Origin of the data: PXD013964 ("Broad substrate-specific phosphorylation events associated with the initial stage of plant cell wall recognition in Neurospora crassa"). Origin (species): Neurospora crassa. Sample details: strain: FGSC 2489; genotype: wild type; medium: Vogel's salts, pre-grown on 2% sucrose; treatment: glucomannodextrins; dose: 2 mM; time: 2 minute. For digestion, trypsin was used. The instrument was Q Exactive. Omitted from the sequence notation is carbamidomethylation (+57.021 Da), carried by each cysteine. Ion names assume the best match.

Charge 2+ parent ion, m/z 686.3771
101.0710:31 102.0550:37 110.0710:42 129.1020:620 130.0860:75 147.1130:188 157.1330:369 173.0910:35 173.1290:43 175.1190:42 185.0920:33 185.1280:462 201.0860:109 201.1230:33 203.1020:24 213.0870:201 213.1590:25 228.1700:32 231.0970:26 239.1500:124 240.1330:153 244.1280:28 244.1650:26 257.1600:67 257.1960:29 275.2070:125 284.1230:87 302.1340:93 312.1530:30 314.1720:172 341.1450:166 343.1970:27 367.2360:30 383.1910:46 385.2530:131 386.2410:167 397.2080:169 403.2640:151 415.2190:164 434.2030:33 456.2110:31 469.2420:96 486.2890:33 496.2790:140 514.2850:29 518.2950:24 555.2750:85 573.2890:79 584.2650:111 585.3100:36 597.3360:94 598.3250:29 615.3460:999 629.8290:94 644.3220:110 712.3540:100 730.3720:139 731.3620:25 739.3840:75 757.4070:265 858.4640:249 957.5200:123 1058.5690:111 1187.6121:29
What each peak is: {"101.0710": "Imm-Q", "102.0550": "Imm-E", "129.1020": "y1-H2O", "130.0860": "y1-NH3", "147.1130": "y1", "157.1330": "a2", "173.0910": "int AE-CO", "173.1290": "int TV-CO", "185.0920": "int DP-CO", "185.1280": "b2", "201.0860": "int AE", "201.1230": "int TV", "203.1020": "int ET-CO", "213.0870": "int DP", "228.1700": "int VK", "231.0970": "int ET", "244.1280": "int KD", "257.1600": "int QK", "257.1960": "y2-H2O", "275.2070": "y2", "284.1230": "int AET-H2O", "302.1340": "int AET", "314.1720": "b3", "341.1450": "int PDQ", "343.1970": "int VKD", "385.2530": "y3-H2O", "386.2410": "y3-NH3", "397.2080": "b4-H2O", "403.2640": "y3", "415.2190": "b4", "456.2110": "int KDPD", "469.2420": "int PDQK", "486.2890": "a5", "496.2790": "b5-H2O", "514.2850": "b5", "518.2950": "y4", "585.3100": "y10-H2O 2+", "597.3360": "y5-H2O", "598.3250": "y5-NH3", "615.3460": "y5", "629.8290": "y11 2+", "712.3540": "y6-H2O", "730.3720": "y6", "739.3840": "b7-H2O", "757.4070": "b7", "858.4640": "y7", "957.5200": "y8", "1058.5690": "y9", "1187.6121": "y10"}
Leading candidate: LAETVKDPDQKK (99%)
Theoretical neutral mass: 1370.7405 Da
Error: -0.7 ppm
Explained intensity: 87%
Bonds covered: 11 of 11
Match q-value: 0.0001
Neutral mass: 1370.740 Da
Order not shown by the fragments: none